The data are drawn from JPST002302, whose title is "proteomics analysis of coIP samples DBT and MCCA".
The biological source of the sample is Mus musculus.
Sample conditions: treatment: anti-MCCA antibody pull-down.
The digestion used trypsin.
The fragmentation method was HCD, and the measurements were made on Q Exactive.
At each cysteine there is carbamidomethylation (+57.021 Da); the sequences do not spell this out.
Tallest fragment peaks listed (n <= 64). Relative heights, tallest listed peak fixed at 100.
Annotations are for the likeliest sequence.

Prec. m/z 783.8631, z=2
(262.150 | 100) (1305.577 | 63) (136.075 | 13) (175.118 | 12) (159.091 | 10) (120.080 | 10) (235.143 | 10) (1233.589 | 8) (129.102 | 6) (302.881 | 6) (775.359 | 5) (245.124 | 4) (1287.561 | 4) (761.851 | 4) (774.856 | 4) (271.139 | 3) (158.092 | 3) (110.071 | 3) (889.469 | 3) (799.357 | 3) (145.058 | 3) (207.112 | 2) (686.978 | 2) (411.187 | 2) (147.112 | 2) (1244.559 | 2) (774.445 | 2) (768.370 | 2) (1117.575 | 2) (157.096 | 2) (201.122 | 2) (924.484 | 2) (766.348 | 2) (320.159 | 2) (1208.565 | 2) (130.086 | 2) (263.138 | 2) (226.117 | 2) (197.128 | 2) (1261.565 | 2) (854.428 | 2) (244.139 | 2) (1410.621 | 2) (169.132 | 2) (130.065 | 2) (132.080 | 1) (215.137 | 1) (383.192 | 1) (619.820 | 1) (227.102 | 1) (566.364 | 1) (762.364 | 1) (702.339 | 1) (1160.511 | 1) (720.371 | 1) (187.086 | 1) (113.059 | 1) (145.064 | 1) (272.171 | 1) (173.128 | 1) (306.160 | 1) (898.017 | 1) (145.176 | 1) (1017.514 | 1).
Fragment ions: no ion series assigned
Match: unassigned
Neutral mass: 1565.712 Da